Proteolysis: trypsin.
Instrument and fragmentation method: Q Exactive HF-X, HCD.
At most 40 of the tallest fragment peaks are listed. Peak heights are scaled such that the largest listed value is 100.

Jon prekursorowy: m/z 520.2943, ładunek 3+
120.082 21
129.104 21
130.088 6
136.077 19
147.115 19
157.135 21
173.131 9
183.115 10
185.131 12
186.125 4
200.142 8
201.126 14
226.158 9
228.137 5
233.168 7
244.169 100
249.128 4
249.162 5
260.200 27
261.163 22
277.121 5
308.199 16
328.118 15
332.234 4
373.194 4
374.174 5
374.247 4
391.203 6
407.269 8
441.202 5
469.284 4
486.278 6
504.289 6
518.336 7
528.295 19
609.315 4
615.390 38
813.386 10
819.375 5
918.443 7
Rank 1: QVYLPDDIPSVGKK (prob. 99%)
Elemental formula: C71H115N17O22 | Calculated mass: 1557.8403 Da | Mass error: +13.3 ppm | Bonds covered: 7 of 13 | Source protein: Phosphoglycerate dehydrogenase (KII88_07140, A0AB35G0J6) | Protein's organism: Leuconostoc gelidum
Annotation: 147.115 is y1 | 332.234 is y3 | 518.336 is y5 | 615.390 is y6 | 308.199 is y6++ | 528.295 is y10++ | 228.137 is b2 | 391.203 is b3 | 504.289 is b4 | 129.104 is y1-H2O | 130.088 is y1-NH3 | 373.194 is b3-H2O | 374.174 is b3-NH3 | 486.278 is b4-H2O | 813.386 is b7-H2O | 200.142 is a2 | 328.118 is PDD internal | 441.202 is LPDD internal | 469.284 is PSVGK internal | 136.077 is imm Y